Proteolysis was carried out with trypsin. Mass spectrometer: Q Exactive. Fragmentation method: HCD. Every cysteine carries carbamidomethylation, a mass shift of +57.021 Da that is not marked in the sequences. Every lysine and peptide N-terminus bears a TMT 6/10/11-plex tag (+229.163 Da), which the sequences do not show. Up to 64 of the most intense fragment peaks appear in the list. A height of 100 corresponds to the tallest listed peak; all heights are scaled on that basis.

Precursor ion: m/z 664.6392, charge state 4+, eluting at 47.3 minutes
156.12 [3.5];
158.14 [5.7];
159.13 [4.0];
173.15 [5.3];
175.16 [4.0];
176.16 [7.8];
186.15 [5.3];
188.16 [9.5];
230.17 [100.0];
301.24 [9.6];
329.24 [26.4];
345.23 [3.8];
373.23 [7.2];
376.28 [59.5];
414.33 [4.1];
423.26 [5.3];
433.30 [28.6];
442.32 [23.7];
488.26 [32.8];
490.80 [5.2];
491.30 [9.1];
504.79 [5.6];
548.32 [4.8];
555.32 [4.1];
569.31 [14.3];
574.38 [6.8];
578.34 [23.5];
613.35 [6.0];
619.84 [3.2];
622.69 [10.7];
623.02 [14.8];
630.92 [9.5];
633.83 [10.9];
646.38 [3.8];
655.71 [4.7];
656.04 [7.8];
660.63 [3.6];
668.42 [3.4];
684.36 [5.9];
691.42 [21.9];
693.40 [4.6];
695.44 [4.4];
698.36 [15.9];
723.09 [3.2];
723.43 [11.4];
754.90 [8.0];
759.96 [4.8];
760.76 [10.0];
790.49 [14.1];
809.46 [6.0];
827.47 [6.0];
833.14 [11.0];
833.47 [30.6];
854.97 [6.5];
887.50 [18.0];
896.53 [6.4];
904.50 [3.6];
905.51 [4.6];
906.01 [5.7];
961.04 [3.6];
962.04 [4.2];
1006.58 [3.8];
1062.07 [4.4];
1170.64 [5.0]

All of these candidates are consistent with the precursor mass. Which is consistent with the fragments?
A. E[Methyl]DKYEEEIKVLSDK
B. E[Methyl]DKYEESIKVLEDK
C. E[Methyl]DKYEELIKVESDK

E[Methyl]DKYEEEIKVLSDK (A).

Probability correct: 90%
Identified fragments: {"intact tag": 230.17, "a1": 345.23, "b1": 373.23, "y1": 376.28, "b3^2+": 423.26, "b2": 488.26, "y2": 491.30, "b4^2+": 504.79, "b5^2+": 569.31, "y6^2+": 574.38, "y3": 578.34, "b9^3+": 622.69, "b9^3+ iso1": 623.02, "y7^2+": 630.92, "b6^2+": 633.83, "b10^3+": 655.71, "b10^3+ iso1": 656.04, "y4": 691.42, "b11^3+": 693.40, "y8^2+": 695.44, "b7^2+": 698.36, "y12^3+": 723.43, "b8^2+": 754.90, "y9^2+": 759.96, "b13^3+": 760.76, "y5": 790.49, "y11^2+": 906.01}